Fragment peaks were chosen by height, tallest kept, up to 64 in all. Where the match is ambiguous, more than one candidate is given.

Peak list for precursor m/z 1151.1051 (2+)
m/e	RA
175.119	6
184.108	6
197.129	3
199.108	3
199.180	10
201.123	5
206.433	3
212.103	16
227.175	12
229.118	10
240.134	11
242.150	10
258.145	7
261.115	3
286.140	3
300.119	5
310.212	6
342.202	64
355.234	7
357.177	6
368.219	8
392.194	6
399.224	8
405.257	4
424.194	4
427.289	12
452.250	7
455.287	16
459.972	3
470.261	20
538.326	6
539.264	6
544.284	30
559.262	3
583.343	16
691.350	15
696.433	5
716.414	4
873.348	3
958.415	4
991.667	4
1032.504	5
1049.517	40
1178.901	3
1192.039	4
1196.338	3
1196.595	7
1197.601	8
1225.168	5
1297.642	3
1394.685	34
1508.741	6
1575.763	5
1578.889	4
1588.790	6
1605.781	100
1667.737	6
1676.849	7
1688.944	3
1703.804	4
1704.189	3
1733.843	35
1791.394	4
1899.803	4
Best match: LLDLIGAPNPTFPNFFPNSAR 99%
Modified residues: none | Calculated mass: 2300.1954 Da | Matched intensity: 70% | From protein: Glutaminyl-peptide cyclotransferase (QPCT, Q16769) | Observed mass: 2300.196 Da | Residues the ladder does not order: G6-A7, P13-F15, P17-A20
Matched peaks: 175.119 is y1; 544.284 is y5; 691.350 is y6; 1049.517 is y9; 1196.595 is y10; 1297.642 is y11; 1394.685 is y12; 1508.741 is y13; 1605.781 is y14; 1733.843 is y16; 227.175 is b2; 342.202 is b3; 455.287 is b4; 696.433 is b7; 199.180 is a2; 427.289 is a4; 184.108 is int PN-28; 199.108 is int PT; 201.123 is int LD-28; 212.103 is int PN; 229.118 is int LD; 242.150 is int IGA; 355.234 is int LIGA; 392.194 is int FFP; 399.224 is int DLIG; 1197.601 is y10+i

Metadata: The sample originates from Homo sapiens. Experimental condition: clinical group: histologically normal; time: adult; material: monocytes; extract: basic reversed-phase peptide fractionation; method: basic reversed-phase fractionation, LTQ Orbitrap Elite; fraction: 07. How were the ions fragmented? By HCD.